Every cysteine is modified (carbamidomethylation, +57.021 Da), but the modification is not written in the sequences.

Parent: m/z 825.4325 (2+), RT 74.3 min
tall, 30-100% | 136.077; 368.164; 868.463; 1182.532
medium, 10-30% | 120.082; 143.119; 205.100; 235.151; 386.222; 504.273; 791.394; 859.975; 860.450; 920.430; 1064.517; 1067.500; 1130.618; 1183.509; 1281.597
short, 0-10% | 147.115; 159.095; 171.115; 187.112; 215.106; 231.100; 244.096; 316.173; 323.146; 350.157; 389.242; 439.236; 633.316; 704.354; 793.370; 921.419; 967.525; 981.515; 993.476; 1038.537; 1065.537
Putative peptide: FSVWYVPEVTGTHK [0.40]
Explained peaks: 120.082 is imm. F; 136.077 is imm. Y; 147.115 is y1; 868.463 is y8; 967.525 is y9

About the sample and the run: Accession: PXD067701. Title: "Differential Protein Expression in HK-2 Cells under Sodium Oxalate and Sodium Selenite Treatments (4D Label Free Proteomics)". The sample originates from Homo sapiens. Conditions of this sample: strain: HK-2; material: cells. Digestion enzyme: trypsin. Mass spectrometer Q Exactive, fragmentation HCD.